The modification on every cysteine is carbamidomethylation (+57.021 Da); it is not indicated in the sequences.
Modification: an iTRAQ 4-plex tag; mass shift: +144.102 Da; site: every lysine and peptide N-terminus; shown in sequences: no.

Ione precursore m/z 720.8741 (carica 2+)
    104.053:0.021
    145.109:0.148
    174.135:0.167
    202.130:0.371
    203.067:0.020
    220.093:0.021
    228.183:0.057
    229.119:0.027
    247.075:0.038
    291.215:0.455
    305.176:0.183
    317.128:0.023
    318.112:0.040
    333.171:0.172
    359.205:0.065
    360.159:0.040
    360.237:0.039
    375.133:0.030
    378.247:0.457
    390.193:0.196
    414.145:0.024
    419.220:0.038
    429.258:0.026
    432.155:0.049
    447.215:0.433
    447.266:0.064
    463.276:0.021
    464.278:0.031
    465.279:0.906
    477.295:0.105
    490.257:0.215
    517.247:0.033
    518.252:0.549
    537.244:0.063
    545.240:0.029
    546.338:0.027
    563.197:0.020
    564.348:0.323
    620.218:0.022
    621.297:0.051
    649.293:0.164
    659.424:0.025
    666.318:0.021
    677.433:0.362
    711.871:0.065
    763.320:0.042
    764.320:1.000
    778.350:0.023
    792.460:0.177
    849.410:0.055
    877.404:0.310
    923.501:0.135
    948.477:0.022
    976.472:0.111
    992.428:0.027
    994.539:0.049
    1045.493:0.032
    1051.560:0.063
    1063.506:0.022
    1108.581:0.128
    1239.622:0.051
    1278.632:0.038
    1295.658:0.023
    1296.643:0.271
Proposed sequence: GMGGAMDLVSSK, 0.99
Mods: only the fixed ones
Elemental formula: C54[13C]6H105N15[15N]2O19S2
Mass error: -1.4 ppm
Explained intensity: 88%
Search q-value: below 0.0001
Observed mass: 1439.734 Da
Stretches of unproven order: none
Interpreted peaks: {"104.05": "Imm-M", "145.11": "cleaved tag", "174.14": "a1", "202.13": "b1", "229.12": "int. DL", "247.08": "int. MD", "291.22": "y1", "305.18": "a2", "317.13": "int. MGGA", "318.11": "int. AMD", "333.17": "b2", "360.16": "int. MDL", "360.24": "y2-H2O", "375.13": "int. GAMD", "378.25": "y2", "390.19": "b3", "419.22": "a4", "447.22": "b4", "447.27": "y3-H2O", "465.28": "y3", "490.26": "a5", "518.25": "b5", "546.34": "y4-H2O", "564.35": "y4", "621.30": "a6", "649.29": "b6", "659.42": "y5-H2O", "677.43": "y5", "711.87": "parent-H2O++", "764.32": "b7", "792.46": "y6", "849.41": "a8", "877.40": "b8", "923.50": "y7", "948.48": "a9", "976.47": "b9", "994.54": "y8", "1045.49": "b10-H2O", "1051.56": "y9", "1063.51": "b10", "1108.58": "y10", "1239.62": "y11"}

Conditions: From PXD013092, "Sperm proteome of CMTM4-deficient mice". The specimen is from Mus musculus. Sample details: material: sperm; itraq mix: Cmtm4 knockout and wild type. The protein sample was treated with trypsin for digestion. The instrument in this experiment was Q Exactive.